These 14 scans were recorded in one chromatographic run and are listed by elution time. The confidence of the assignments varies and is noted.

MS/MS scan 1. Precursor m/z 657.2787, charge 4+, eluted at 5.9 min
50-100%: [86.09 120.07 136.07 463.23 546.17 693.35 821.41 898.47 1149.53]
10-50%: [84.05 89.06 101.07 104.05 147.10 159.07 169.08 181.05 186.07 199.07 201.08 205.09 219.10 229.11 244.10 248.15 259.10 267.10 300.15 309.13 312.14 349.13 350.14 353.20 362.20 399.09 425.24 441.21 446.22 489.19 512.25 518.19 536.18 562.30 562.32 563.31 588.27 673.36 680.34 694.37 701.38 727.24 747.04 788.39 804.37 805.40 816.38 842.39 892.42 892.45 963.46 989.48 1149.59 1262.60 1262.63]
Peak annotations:
147.10 y1
248.15 y2
362.20 y3
463.23 y4
562.32 y5
693.35 y6
821.41 y7
892.42 y8
963.46 y9
1149.53 y11
1262.63 y12
727.24 b6
804.37 y7-17
399.09 b4-18
546.17 b5-18
536.18 a5
86.09 immonium L/I
104.05 immonium M
120.07 immonium F
136.07 immonium Y
694.37 y6 isotope
Top candidate: EDDGFYMSAGYQIGEAAQMVTNTK [99%]
Chemical formula: C112H168N28O41S2; Backbone bonds with an ion: 12 of 23; Measured neutral mass: 2625.086 Da

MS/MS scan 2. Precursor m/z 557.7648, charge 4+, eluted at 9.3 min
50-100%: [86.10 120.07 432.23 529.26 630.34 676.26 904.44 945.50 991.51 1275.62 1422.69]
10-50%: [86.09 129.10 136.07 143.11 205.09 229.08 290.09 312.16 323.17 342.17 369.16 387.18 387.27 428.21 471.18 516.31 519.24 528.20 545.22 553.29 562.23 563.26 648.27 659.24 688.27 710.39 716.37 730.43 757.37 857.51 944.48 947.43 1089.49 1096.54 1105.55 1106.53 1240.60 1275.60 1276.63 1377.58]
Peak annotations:
428.21 y3
529.26 y4
757.37 y6
904.44 y7
991.51 y8
1105.55 y9
369.16 y9^3+
1275.62 y11
1422.69 y12
229.08 b2
342.17 b3
129.10 y1-18
323.17 y2-18
545.22 b5-17
676.26 b6-17
1106.53 b10-17
562.23 b5 or b10^2+
86.10 immonium L/I
120.07 immonium F
136.07 immonium Y
1276.63 y11 isotope
Top candidate: NNLYGMIFGLNSFDITSH(cam)K [75%]
Measured neutral mass: 2227.030 Da

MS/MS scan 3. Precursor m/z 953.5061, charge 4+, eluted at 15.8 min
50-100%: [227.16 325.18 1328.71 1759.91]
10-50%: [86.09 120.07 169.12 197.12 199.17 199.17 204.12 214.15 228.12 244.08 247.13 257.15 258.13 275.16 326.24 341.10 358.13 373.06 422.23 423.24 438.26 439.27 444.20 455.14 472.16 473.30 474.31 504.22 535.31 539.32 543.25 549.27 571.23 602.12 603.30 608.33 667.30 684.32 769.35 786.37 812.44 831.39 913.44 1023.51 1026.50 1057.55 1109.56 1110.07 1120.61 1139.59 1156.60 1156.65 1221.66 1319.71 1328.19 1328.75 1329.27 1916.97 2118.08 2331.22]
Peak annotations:
275.16 y2
422.23 y3
535.31 y4
1120.61 y9
831.39 y13^2+
1916.97 y16
1110.07 y19^2+
2331.22 y20
1328.71 y23^2+
227.16 b2
1057.55 b9
1156.60 b10
257.15 y2-18
258.13 y2-17
812.44 b7-17
1139.59 b10-17
1759.91 b31-18^2+
199.17 a2
86.09 immonium L/I
120.07 immonium F
Top candidate: LIVFLNENNVPVQLTSISAPEHKFE(cam)GLTQIFQK [25%]; else LIVFLNENNVPVQLTSISAPEH(cam)KFEGLTQIFQK [10%]
These differ only in where the modification sits.
Measured neutral mass: 3809.995 Da

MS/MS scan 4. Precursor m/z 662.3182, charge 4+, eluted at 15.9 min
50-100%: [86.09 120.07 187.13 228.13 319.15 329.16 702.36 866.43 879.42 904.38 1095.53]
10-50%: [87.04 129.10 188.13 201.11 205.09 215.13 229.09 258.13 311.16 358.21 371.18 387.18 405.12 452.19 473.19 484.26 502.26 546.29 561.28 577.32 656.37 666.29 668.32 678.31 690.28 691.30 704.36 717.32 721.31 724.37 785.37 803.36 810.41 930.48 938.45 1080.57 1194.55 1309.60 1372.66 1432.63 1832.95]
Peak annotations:
319.15 y2
546.29 y4
879.42 y7
1095.53 y9
1194.55 y10
666.29 y11^2+
1432.63 y12
717.32 y12^2+
502.26 y13^3+
691.30 y18^3+
215.13 b2
690.28 b7
803.36 b8
129.10 y1-18
785.37 b8-18
187.13 a2
258.13 a3
86.09 immonium L/I
Top candidate: TLADSSDILNIATHVSETTMNLD(cam)K [65%]; else TLADSSDILNIATHVSETTMNLDK(cam) [5%]
These differ only in where the modification sits.
Measured neutral mass: 2645.244 Da

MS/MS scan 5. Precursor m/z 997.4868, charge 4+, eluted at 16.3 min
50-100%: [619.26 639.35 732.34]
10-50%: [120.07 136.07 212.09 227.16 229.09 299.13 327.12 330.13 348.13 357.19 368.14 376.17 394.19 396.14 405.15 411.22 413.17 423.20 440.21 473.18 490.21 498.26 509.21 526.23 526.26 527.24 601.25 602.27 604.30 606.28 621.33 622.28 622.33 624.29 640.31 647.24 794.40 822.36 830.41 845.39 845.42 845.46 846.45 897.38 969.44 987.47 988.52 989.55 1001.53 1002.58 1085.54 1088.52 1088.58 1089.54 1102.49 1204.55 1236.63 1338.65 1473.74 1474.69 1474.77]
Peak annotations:
376.17 y3
490.21 y4
619.26 y5
732.34 y6
845.42 y7
423.20 y7^2+
1001.53 y9
1088.58 y10
299.13 b3
413.17 b4
526.26 b5
639.35 b6
1085.54 b10
601.25 y5-18
396.14 b4-17
509.21 b5-17
621.33 b6-18
622.28 b6-17
969.44 b9-17
498.26 a5
473.18 y4-17 or y8^2+
120.07 immonium F
136.07 immonium Y
527.24 b5 isotope
640.31 b6 isotope
1002.58 y9 isotope
Top candidate: SPNNLIPSYVITNGYRPVADLDSYTFSGVLLENNDK picked at isotope +1 [40%]; else SPNNLIPSYVITN(deam)GYRPVADLDSYTFSGVLLENNDK [30%]
Measured neutral mass: 3985.918 Da (M+1 peak)

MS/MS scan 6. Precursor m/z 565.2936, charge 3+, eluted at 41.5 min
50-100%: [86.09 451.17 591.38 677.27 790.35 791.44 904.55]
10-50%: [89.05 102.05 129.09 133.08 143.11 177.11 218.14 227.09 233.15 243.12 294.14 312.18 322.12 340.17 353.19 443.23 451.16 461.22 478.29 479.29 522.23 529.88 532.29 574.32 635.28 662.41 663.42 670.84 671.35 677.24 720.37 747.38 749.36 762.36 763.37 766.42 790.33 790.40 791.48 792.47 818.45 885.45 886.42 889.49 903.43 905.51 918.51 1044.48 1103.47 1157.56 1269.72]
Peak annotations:
218.14 y2
478.29 y4
591.38 y5
662.41 y6
904.55 y8
322.12 b2
451.17 b3
677.27 b5
790.35 b6
903.43 b7
1103.47 b9
129.09 y1-18
461.22 y4-17
885.45 b7-18
443.23 b7-18^2+
294.14 a2
762.36 a6
574.32 y5-17 or y10^2+
86.09 immonium L/I
886.42 b7-18 isotope
905.51 y8 isotope
Top candidate: (cam)-TYEPEILEALFIAK [70%]
Measured neutral mass: 1692.859 Da

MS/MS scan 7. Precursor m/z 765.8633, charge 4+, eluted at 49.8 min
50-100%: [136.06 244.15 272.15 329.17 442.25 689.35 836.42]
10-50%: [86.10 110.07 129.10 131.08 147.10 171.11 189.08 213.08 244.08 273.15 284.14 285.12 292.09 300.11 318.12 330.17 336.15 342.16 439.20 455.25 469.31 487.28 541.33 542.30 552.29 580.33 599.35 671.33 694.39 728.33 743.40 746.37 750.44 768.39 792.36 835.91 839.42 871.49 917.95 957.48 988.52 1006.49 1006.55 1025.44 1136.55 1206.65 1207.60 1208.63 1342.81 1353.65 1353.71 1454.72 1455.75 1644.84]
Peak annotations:
147.10 y1
439.20 y3
552.29 y4
689.35 y5
836.42 y6
1006.55 y8
1206.65 y10
1353.65 y11
1454.72 y12
728.33 y12^2+
792.36 y13^2+
835.91 y14^2+
1025.44 y17^2+
272.15 b2
329.17 b3
442.25 b4
541.33 b5
768.39 b8
129.10 y1-18
671.33 y5-18
988.52 y8-18
580.33 b6-18
750.44 b8-18
131.08 a1
244.15 a2
86.10 immonium L/I
110.07 immonium H
136.06 immonium Y
Top candidate: (cam)-TIGLVGLGDQDTYSETFAEGIFHIYEK [70%]
Measured neutral mass: 3059.424 Da

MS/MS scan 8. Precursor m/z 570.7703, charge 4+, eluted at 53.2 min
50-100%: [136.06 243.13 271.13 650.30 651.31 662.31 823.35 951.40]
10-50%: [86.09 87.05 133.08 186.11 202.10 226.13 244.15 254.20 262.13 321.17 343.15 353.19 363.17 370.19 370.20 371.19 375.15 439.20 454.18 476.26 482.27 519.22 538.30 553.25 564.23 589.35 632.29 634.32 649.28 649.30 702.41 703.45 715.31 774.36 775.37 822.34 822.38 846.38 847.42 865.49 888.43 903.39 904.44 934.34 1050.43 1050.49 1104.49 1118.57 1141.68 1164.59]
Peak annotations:
439.20 y3
553.25 y4
650.30 y5
822.34 y7
951.40 y8
476.26 y8^2+
1050.49 y9
271.13 b2
370.19 b3
662.31 b5
775.37 b6
904.44 b7
934.34 y8-17
353.19 b3-17
243.13 a2
634.32 a5
632.29 y5-18 or y11^2+
86.09 immonium L/I
136.06 immonium Y
Top candidate: (cam)-NVVYEIENVLVEGDPNYEK [55%]
Measured neutral mass: 2279.052 Da

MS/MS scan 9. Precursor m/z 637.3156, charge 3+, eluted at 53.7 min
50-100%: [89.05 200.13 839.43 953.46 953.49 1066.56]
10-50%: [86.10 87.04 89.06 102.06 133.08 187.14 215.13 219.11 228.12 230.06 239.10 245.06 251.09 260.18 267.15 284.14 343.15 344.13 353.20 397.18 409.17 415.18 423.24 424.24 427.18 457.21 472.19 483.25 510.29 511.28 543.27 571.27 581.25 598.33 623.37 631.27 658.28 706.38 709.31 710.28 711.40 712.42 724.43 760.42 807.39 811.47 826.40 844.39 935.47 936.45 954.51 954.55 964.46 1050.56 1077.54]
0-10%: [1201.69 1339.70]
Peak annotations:
260.18 y2
423.24 y3
510.29 y4
623.37 y5
724.43 y6
839.43 y7
953.49 y8
1066.56 y9
1339.70 y12
228.12 b2
343.15 b3
472.19 b4
571.27 b5
658.28 b6
844.39 b8
706.38 y6-18
935.47 y8-18
936.45 y8-17
200.13 a2
543.27 a5
826.40 b8-18 or b15^2+
631.27 prec-18^3+
86.10 immonium L/I
511.28 y4 isotope
954.51 y8 isotope
Top candidate: NLN(deam)EVSSVINDTISYLK [95%]; else N(deam)LNEVSSVINDTISYLK [5%]
These differ only in where the modification sits.
Chemical formula: C83H136N20O31; Backbone bonds with an ion: 13 of 16; Measured neutral mass: 1908.925 Da

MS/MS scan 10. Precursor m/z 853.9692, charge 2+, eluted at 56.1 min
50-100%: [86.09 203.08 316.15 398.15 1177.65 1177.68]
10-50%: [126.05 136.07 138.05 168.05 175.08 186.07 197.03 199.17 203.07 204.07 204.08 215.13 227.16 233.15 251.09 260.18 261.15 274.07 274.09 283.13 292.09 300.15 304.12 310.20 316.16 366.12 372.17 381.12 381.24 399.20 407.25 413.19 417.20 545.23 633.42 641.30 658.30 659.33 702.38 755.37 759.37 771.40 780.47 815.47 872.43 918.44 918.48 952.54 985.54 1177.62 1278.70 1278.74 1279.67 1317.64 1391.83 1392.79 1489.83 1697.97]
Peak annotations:
175.08 y1
417.20 y3
952.54 y8
1177.65 y10
1278.70 y11
1392.79 y12
755.37 b7
86.09 immonium L/I
Top candidate: SVQNTPKDLPPIQ(deam)LR [85%]
Chemical formula: C75H127N21O24; Backbone bonds with an ion: 6 of 14; Measured neutral mass: 1705.924 Da

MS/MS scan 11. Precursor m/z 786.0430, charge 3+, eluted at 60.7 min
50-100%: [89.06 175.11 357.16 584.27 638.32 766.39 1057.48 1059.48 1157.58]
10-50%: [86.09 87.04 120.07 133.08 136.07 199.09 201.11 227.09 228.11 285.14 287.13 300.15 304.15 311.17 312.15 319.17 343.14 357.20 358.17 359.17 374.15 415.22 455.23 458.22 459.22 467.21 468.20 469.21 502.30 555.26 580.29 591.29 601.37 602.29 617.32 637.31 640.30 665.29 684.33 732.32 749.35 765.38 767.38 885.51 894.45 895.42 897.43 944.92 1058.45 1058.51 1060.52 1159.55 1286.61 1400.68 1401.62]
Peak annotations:
175.11 y1
304.15 y2
467.21 y3
580.29 y4
637.31 y5
319.17 y5^2+
766.39 y6
895.42 y7
1157.58 y9
1286.61 y10
1400.68 y11
357.16 b4
617.32 b6
287.13 y2-17
591.29 b11-18^2+
86.09 immonium L/I
120.07 immonium F
136.07 immonium Y
767.38 y6 isotope
1401.62 y11 isotope
Top candidate: GLADIFPEINEVYEQ(deam)GLYER [90%]; else GLADIFPEINEVYEQGLYER picked at isotope +1 [5%]
Deamidation and a 13C precursor both add about 1 Da.
Chemical formula: C107H158N24O36; Backbone bonds with an ion: 12 of 19; Measured neutral mass: 2355.107 Da

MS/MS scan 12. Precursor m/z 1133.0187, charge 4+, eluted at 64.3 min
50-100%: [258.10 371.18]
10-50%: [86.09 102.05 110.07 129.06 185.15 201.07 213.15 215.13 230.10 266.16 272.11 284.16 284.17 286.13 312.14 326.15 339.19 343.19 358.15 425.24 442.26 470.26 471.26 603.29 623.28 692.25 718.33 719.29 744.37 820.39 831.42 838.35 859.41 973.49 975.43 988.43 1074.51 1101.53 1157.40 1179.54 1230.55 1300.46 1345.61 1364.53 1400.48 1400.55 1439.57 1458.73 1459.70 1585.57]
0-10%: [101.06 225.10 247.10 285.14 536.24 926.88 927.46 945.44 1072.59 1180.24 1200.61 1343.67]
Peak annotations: none made
Top candidate: unknown
Measured neutral mass: 4528.046 Da

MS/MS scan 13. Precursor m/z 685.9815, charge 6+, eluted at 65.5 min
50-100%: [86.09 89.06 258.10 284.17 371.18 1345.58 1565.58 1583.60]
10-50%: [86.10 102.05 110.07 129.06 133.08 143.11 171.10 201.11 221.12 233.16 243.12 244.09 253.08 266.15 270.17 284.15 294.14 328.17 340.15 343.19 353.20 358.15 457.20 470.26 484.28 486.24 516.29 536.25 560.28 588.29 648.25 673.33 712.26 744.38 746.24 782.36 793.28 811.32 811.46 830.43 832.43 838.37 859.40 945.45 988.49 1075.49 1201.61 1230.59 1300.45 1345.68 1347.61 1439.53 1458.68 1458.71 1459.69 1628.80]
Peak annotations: none made
Top candidate: none found
Measured neutral mass: 4109.845 Da

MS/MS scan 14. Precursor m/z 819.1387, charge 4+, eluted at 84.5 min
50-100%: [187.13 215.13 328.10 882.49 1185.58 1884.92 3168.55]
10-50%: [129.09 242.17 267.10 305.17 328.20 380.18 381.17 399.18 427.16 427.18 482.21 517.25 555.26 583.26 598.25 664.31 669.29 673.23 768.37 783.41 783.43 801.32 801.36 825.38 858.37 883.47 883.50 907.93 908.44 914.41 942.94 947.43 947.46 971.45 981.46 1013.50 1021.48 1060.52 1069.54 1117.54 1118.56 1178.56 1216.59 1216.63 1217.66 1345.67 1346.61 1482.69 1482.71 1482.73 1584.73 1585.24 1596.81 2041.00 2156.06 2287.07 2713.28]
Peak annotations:
305.17 y3
517.25 y5
664.31 y6
555.26 y10^2+
583.26 y11^2+
215.13 b2
328.10 b3
783.43 b7
882.49 b8
1013.50 b9
1185.58 b11
129.09 y1-18
669.29 b13-18^2+
187.13 a2
825.38 y23-18^3+ or y23-17^3+
883.47 b8 isotope
Top candidate: TLLKPDDVMDGVASMIH(cam)EVGIEAMFPDGTK [15%]; else TLLKPDDVMDGVASMIHEVGIEAM(cam)FPDGTK [10%]; else TLLKPDDVMDGVASM(cam)IHEVGIEAMFPDGTK [5%]
These differ only in where the modification sits.
Measured neutral mass: 3272.526 Da

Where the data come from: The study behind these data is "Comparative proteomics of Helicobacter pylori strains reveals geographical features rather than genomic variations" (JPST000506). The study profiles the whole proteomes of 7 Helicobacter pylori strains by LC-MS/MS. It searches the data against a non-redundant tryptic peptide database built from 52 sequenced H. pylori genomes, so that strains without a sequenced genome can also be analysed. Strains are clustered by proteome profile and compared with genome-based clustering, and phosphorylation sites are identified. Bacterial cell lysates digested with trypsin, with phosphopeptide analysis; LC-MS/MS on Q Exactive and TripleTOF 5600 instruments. Sample details: organism: Helicobacter pylori. Cleaved with trypsin. MS2 resolution: low (0.5 m/z tolerance).